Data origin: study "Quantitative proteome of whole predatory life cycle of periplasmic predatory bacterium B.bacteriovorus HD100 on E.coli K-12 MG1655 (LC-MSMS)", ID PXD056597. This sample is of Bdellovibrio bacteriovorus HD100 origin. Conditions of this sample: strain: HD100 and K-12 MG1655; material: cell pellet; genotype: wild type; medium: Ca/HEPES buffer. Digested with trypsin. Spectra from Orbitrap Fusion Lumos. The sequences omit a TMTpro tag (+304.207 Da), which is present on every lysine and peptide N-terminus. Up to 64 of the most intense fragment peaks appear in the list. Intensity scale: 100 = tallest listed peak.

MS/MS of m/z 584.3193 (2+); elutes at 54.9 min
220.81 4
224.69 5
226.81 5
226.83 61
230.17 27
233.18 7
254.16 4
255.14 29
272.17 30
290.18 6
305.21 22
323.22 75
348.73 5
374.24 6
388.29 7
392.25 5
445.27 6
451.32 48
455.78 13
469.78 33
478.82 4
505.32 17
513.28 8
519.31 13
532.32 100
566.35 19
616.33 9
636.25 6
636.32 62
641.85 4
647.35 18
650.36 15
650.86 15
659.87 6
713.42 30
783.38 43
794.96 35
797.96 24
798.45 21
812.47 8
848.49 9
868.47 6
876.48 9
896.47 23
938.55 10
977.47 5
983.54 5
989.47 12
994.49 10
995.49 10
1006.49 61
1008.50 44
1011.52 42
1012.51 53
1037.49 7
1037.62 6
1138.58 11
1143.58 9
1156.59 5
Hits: {"SEDFIPR": 0.98}
Bond coverage: 5 of 6
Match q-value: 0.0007
Protein: Putative transcriptional regulator (Bd1722, Q6MMB4)
Residues: 83-89
Species: Bdellovibrio bacteriovorus
Measured neutral mass: 1166.624 Da
Explained peaks:
* 254.16 = y2-H2O
* 255.14 = y2-NH3
* 272.17 = y2
* 305.21 = whole tag
* 392.25 = b1
* 532.32 = y4
* 636.32 = b3
* 647.35 = y5
* 783.38 = b4
* 868.47 = a5
* 896.47 = b5